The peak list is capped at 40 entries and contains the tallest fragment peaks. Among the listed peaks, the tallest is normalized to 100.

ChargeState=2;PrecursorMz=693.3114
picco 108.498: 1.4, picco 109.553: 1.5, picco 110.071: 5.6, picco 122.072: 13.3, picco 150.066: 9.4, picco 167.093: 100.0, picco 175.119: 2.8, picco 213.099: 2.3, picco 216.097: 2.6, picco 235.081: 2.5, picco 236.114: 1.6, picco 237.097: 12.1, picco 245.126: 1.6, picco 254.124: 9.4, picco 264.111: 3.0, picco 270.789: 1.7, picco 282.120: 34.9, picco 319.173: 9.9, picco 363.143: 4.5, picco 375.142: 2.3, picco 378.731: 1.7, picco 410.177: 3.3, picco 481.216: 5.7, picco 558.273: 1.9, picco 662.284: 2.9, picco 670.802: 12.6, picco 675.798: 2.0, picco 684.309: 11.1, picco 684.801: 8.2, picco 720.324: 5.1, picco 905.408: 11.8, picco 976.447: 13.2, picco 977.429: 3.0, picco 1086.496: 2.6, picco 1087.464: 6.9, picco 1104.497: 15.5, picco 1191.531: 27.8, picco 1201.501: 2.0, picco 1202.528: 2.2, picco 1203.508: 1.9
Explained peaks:
* 175.119 = y1 +R
* 319.173 = y3 +GS
* 720.324 = y7
* 905.408 = y9 +GQ
* 976.447 = y10 +A
* 1104.497 = y11 +Q
* 1191.531 = y12 +S
* 282.120 = b2 +H(+57.02)S
* 410.177 = b3 +Q
* 481.216 = b4 +A
* 245.126 = y2-NH3
* 1086.496 = y11-H2O
* 264.111 = b2-H2O
* 167.093 = a1
* 254.124 = a2
* 684.309 = precursor-H2O^2
* 684.801 = precursor-NH3^2
* 216.097 = int SQ
* 110.071 = immonium H
Leading candidate: H(+57.02)SQAGQGQSEGSR
ID confidence: likely, 65%
Alternative assignments: (+57.02)-HSQAGQGQSEGSR (long shot, 25%)
The site of the modification is ambiguous.
Source protein: Filaggrin (FLG, P20930); Residues: 925-937

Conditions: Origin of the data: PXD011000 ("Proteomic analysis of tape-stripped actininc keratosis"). Source species: Homo sapiens. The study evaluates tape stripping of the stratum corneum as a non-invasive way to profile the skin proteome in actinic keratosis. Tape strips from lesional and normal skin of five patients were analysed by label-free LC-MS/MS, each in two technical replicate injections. Sample details: material: skin stratum corneum (tape strip); clinical group: normal skin. The proteins had been digested by trypsin. The instrument in this experiment was Q Exactive; ions were fragmented by HCD.